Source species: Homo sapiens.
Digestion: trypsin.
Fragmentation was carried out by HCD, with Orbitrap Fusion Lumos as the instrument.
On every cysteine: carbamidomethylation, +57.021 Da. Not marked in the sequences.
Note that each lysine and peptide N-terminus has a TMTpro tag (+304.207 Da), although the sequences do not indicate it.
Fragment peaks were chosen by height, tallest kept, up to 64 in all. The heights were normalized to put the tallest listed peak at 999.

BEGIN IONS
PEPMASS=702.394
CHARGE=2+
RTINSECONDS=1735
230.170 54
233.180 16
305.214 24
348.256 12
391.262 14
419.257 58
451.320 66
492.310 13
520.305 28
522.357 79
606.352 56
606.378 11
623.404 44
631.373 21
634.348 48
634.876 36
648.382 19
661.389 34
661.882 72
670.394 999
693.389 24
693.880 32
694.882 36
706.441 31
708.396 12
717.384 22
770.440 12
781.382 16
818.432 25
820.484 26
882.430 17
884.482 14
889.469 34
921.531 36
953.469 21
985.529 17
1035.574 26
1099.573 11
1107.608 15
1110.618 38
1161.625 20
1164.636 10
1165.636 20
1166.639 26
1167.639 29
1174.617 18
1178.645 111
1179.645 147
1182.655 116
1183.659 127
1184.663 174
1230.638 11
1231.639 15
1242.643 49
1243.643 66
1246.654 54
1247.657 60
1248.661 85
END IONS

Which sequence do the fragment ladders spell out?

Taking the precursor at m/z 702.394 with its charge of 2+, we get a neutral mass of 1402.773 Da.

From the C-terminus, the y series, with water plus one proton (19.018) as its origin:
y1 451.320: +432.302 = K(+304.21)
y2 522.357: +71.037 = A
y3 623.404: +101.047 = T
y4 770.440: +147.036 = M(+15.99)
y5 884.482: +114.042 = N
y6 985.529: +101.047 = T
Step from the last y ion to MH+: 418.25 = N with the terminal +304.21

b ions in order from the N-terminus, measured from a proton (1.007):
b1 419.257: +418.250 = N with the terminal +304.21
b2 520.305: +101.048 = T
b3 634.348: +114.043 = N
b4 781.382: +147.034 = M(+15.99)
b5 882.430: +101.048 = T
b6 953.469: +71.039 = A
Whole peptide (MH+, less water) minus the last b ion: 432.30 = K(+304.21)

The spectrum is assigned to NTNM[Oxidation]TAK, calculated mass 1402.774 Da.

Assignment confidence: 99%
Fragment matches:
| m/z | ion |
|---|---|
| 305.214 | whole tag |
| 391.262 | a1 |
| 419.257 | b1 |
| 451.320 | y1 |
| 492.310 | a2 |
| 520.305 | b2 |
| 522.357 | y2 |
| 606.352 | a3 |
| 606.378 | y3-17 |
| 623.404 | y3 |
| 634.348 | b3 |
| 670.394 | parent-64^2 |
| 693.389 | parent-18^2 |
| 693.880 | parent-17^2 |
| 706.441 | y4-64 |
| 717.384 | b4-64 |
| 770.440 | y4 |
| 781.382 | b4 |
| 818.432 | b5-64 |
| 820.484 | y5-64 |
| 882.430 | b5 |
| 884.482 | y5 |
| 889.469 | b6-64 |
| 921.531 | y6-64 |
| 953.469 | b6 |
| 985.529 | y6 |